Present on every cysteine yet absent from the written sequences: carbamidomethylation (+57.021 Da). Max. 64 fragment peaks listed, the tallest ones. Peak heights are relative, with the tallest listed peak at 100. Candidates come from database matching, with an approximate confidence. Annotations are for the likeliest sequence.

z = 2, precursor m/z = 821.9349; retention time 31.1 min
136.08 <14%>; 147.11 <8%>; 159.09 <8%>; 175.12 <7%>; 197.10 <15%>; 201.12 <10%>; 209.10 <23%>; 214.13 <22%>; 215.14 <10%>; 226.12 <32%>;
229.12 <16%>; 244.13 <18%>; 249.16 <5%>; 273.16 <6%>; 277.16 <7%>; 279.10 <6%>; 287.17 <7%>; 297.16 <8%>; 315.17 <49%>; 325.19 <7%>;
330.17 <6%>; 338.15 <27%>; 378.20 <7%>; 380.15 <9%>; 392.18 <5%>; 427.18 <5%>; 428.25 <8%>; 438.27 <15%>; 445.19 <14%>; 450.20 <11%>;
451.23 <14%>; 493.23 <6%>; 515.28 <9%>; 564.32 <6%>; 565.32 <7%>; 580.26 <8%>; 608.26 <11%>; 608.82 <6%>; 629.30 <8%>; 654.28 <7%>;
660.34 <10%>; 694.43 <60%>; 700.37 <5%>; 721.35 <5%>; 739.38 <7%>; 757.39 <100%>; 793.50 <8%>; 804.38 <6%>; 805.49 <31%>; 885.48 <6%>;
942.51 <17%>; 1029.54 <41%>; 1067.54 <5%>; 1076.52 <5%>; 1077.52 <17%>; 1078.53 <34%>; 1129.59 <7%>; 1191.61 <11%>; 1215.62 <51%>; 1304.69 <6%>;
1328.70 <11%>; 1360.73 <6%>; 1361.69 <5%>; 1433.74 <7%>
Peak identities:
- 147.11: y1
- 159.09: immonium W
- 226.12: b3-18
- 244.13: b3
- 273.16: internal-SGK
- 287.17: a4
- 297.16: b4-18
- 315.17: b4
- 428.25: b5
- 450.20: y3
- 660.34: y5
- 700.37: y12(2+)
- 739.38: y6-18
- 757.39: y6
- 942.51: y8
- 1029.54: y9
- 1215.62: y10
- 1328.70: y11
Candidate sequences:
1) GSVAIWSGKPPICE[Methyl]K (90%)
Modified residues: methylation on E14; Explained intensity: 43%; Bonds covered: 9 of 14; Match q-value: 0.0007; Neutral mass: 1641.855 Da; Stretches of unproven order: G1-V3, G8-K9, P11-I12, C13-E14

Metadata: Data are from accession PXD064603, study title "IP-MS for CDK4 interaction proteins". Material from Homo sapiens was analysed. Protease: trypsin. Mass spectrometer Orbitrap Fusion Lumos, fragmentation HCD.